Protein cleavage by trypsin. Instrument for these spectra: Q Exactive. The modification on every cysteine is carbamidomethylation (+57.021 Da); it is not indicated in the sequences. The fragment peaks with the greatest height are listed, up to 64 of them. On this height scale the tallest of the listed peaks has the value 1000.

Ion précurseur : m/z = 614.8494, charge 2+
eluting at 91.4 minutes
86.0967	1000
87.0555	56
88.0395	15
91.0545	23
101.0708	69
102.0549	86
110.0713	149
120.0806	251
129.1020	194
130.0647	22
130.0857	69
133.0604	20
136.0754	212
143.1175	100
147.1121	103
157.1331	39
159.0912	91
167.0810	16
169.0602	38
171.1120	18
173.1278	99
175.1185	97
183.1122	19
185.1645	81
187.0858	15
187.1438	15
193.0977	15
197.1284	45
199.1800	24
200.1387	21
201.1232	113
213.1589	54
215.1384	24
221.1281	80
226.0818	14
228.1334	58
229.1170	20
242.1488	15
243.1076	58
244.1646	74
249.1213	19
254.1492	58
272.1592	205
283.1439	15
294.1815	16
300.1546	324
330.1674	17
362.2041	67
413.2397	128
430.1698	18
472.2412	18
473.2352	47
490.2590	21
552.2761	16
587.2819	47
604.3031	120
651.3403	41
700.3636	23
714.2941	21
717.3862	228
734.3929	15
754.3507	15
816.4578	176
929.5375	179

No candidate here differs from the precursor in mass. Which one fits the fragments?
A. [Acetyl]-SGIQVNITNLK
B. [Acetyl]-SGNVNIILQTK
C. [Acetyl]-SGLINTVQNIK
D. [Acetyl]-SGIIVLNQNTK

D, which is [Acetyl]-SGIIVLNQNTK. Looking at matched b and y ions, we get 3 for A, 1 for B, 5 for C and 9 for D.

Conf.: 0.99
Fragment annotation:
- y1, 147.1121
- y3, 362.2041
- y4, 490.2590
- y5, 604.3031
- y6, 717.3862
- y7, 816.4578
- y8, 929.5375
- b3, 300.1546
- b4, 413.2397
- y1-18, 129.1020
- y1-17, 130.0857
- y4-17, 473.2352
- y5-17, 587.2819
- y6-17, 700.3636
- b2-18, 169.0602
- a1, 102.0549
- a3, 272.1592
- GI-28 internal, 143.1175
- GI internal, 171.1120
- IV-28 internal, 185.1645
- LN-28 internal, 200.1387
- IV internal, 213.1589
- LN internal, 228.1334
- NQ internal, 243.1076
- immonium L/I, 86.0967
- immonium N, 87.0555
- immonium Q, 101.0708